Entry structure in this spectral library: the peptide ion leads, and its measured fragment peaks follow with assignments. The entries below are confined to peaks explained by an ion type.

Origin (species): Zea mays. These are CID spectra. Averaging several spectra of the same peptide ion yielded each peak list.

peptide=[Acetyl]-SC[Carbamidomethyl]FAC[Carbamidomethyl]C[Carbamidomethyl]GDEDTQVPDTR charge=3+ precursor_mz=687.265
MZ 488.238 y 1000 id y4
MZ 587.307 y 383 id y5
MZ 272.066 y 291 id b2-H2O
MZ 715.363 y 264 id y6
MZ 508.179 y 236 id b4
MZ 931.437 y 193 id y8
MZ 816.406 y 182 id y7
MZ 437.145 y 182 id b3
MZ 776.786 y 146 id y13(2+)
MZ 276.163 y 142 id y2
MZ 588.302 y 135 id y5 M+1
MZ 698.334 y 89 id y6-NH3
MZ 321.060 y 86 id int C[Carbamidomethyl]C[Carbamidomethyl]
MZ 768.286 y 78 id y13-NH3(2+)
Certainty: very high, 99%